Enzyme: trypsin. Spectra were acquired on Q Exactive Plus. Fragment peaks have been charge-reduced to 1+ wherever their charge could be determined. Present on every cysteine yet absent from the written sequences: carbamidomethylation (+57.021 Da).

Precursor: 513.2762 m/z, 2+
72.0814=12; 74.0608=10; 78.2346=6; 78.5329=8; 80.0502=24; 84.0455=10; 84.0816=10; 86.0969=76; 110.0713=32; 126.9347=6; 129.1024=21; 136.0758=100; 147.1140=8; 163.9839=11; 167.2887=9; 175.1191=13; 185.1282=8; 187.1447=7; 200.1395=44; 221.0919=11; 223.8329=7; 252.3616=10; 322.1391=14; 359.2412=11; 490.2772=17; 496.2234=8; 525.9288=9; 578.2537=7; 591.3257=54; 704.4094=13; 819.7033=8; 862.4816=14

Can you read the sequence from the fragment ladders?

For the precursor at m/z 513.2762 in charge state 2+, the neutral mass is 1024.538 Da.

The y series is read from the C-terminus and starts from water plus a proton (19.018):
y1 175.1191: +156.1013 = R
y3 359.2412: +184.1221 = tentatively A + L/I, order unknown
y4 490.2772: +131.0360 = M
y5 591.3257: +101.0485 = T
y6 704.4094: +113.0837 = L/I
y8 862.4816: +158.0722 = tentatively A + S, or G + T, order unknown
Last y ion to MH+: 163.06 = Y

The b ions, taken from the N-terminus, build up from a proton (1.007):
b2 221.0919: +220.0846 = tentatively G + Y, order unknown
b3 322.1391: +101.0472 = T

Given the precursor mass, the b ion at 221.0919 and the y ion at 862.4816 break bonds that are 57.02 apart: G

Reading, N- to C-terminus: YGTLTM{184.1221}R (unresolved stretches are given as masses). Each L may be isoleucine.

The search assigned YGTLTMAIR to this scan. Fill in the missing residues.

184.1221 Da is AI, whose residues add up to 184.121.
Whole peptide: calculated 1024.538 Da, measured 1024.538.

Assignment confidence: 0.99
Ions assigned: y1 = 175.12 | y3 = 359.24 | y4 = 490.28 | y5 = 591.33 | y6 = 704.41 | y8 = 862.48 | b2 = 221.09 | b3 = 322.14 | internal-AI = 185.13 | immonium T = 74.06 | immonium L/I = 86.10 | immonium Y = 136.08